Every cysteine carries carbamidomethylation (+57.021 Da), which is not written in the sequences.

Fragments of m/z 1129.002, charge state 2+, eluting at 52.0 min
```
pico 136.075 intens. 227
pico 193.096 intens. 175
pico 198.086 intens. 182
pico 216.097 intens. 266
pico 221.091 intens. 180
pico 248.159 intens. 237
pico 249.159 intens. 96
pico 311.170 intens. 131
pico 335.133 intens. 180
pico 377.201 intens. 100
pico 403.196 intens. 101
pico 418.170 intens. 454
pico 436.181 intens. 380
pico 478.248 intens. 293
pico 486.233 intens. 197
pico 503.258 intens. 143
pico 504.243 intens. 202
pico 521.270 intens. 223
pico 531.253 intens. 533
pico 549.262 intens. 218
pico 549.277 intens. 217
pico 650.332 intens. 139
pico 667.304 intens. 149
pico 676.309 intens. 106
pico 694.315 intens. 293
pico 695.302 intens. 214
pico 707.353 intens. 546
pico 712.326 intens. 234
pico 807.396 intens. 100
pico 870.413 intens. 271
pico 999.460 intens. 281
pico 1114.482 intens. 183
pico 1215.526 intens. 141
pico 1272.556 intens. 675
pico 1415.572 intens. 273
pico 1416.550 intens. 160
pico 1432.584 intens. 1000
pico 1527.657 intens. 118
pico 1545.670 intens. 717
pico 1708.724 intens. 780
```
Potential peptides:
1) GYNTLYICGTDEYGTATETK - almost certain, 99%
Modifications: only the fixed ones
Chemical formula: C97H145N23O37S
Theoretical neutral mass: 2255.9892 Da
Share of listed intensity explained: 77%
Protein: Methionine--tRNA ligase, cytoplasmic (LOC116307821, A0A6P8J327)
Protein positions: 349-368
Observed mass: 2255.989 Da
Peak identities:
```
pico 136.075 intens. 227 (Imm-Y)
pico 193.096 intens. 175 (a2)
pico 198.086 intens. 182 (NT-18 internal)
pico 216.097 intens. 266 (NT internal)
pico 221.091 intens. 180 (b2)
pico 248.159 intens. 237 (y2)
pico 249.159 intens. 96 (none)
pico 311.170 intens. 131 (none)
pico 335.133 intens. 180 (b3)
pico 377.201 intens. 100 (y3)
pico 403.196 intens. 101 (none)
pico 418.170 intens. 454 (b4-18)
pico 436.181 intens. 380 (b4)
pico 478.248 intens. 293 (y4)
pico 486.233 intens. 197 (none)
pico 503.258 intens. 143 (none)
pico 504.243 intens. 202 (none)
pico 521.270 intens. 223 (a5)
pico 531.253 intens. 533 (b5-18)
pico 549.262 intens. 218 (b5)
pico 549.277 intens. 217 (none)
pico 650.332 intens. 139 (y6)
pico 667.304 intens. 149 (none)
pico 676.309 intens. 106 (none)
pico 694.315 intens. 293 (b6-18)
pico 695.302 intens. 214 (b6-17)
pico 707.353 intens. 546 (y7)
pico 712.326 intens. 234 (b6)
pico 807.396 intens. 100 (b7-18)
pico 870.413 intens. 271 (y8)
pico 999.460 intens. 281 (y9)
pico 1114.482 intens. 183 (y10)
pico 1215.526 intens. 141 (y11)
pico 1272.556 intens. 675 (y12)
pico 1415.572 intens. 273 (none)
pico 1416.550 intens. 160 (none)
pico 1432.584 intens. 1000 (y13)
pico 1527.657 intens. 118 (y14-18)
pico 1545.670 intens. 717 (y14)
pico 1708.724 intens. 780 (none)
```

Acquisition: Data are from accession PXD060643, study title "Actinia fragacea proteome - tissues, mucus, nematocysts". Taxon: Actinia fragacea. The sample: material: nematocysts; extract: SDT buffer protein extract, trypsin digest. The digest was prepared with trypsin. Note that the instrument was Q Exactive HF.